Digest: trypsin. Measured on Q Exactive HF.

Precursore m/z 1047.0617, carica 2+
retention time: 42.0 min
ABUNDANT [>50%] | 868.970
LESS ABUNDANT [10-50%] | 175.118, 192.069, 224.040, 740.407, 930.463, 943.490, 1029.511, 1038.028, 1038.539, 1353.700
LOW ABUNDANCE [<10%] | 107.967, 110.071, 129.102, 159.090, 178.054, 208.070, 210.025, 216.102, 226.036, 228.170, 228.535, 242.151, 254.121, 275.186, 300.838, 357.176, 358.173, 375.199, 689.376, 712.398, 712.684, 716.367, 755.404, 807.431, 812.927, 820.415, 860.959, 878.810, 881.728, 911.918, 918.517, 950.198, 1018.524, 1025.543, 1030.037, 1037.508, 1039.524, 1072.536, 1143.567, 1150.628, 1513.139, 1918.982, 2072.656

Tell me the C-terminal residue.
Arginine (R).

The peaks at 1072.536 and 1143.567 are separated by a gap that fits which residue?
gap=71.031; residue=alanine (A); residue mass=71.037

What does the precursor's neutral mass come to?
That works out to 2092.109 Da: (m/z − 1.00728) × 2.

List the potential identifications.
- GAIDINRPLAENLQNVAER, probability 99%

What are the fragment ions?
175.118: y1, 242.151: b3, 357.176: b4, 358.173: y3-NH3, 375.199: y3, 689.376: b13^2+, 716.367: y6, 740.407: b7, 755.404: y13^2+, 820.415: b8-NH3, 868.970: y15^2+, 943.490: y8, 1038.539: prec-NH3^2+, 1072.536: y9, 1143.567: y10, 1150.628: b11, 1353.700: y12, 1918.982: b18

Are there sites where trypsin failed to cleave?
It has none.

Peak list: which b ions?
b3, b4, b7, b11, b13 and b18.